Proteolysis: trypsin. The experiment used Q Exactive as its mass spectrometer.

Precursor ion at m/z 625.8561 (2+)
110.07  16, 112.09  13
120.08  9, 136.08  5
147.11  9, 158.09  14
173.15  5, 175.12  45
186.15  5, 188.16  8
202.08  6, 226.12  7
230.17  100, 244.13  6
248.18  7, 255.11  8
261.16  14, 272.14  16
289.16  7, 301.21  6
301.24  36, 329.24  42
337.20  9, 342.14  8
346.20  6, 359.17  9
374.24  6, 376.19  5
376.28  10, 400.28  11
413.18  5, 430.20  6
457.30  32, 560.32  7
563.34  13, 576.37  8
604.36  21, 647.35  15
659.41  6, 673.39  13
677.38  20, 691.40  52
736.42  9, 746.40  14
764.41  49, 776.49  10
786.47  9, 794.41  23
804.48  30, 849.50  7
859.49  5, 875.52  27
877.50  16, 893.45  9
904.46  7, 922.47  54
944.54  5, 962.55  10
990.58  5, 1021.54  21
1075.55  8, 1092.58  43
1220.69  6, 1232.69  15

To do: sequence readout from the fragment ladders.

The precursor at m/z 625.8561, charge 2+, has a neutral mass of 1249.698 Da.

y ions: C-terminus first, starting mass water plus a proton (19.018):
y1 175.12: +156.10 = R
y2 289.16: +114.04 = N
y3 376.19: +87.03 = S
y5 560.32: +184.13 = possibly A + L/I (order not shown)
y6 647.35: +87.03 = S
y7 794.41: +147.06 = F
y8 922.47: +128.06 = Q
Taking the last y ion from MH+ leaves 328.23 = V with the terminal +229.16

The b-ion series, read from the N-terminus, with a start of 1.007 (one proton):
b1 329.24: +328.23 = V with the terminal +229.16
b2 457.30: +128.06 = Q
b3 604.36: +147.06 = F
b4 691.40: +87.04 = S
b5 804.48: +113.08 = L/I
b6 875.52: +71.04 = A
b7 962.55: +87.03 = S
Last b -> MH+ - H2O (whole peptide): 270.14 = possibly N + R (order not shown)

The peptide that matches is [+229.1629]-VQFSIASNR, with a calculated mass of 1249.698 Da. These steps cannot tell L from I.

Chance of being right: 99%
Fragment matches: 112.09 imm R-NH3 | 120.08 imm F | 158.09 y1-NH3 | 175.12 y1 | 202.08 int(SN) | 230.17 whole tag | 272.14 y2-NH3 | 289.16 y2 | 301.24 a1 | 329.24 b1 | 359.17 y3-NH3 | 376.19 y3 | 430.20 y4-NH3 | 457.30 b2 | 560.32 y5 | 576.37 a3 | 604.36 b3 | 647.35 y6 | 673.39 b4-H2O | 691.40 b4 | 776.49 a5 | 786.47 b5-H2O | 794.41 y7 | 804.48 b5 | 875.52 b6 | 904.46 y8-H2O | 922.47 y8 | 944.54 b7-H2O | 962.55 b7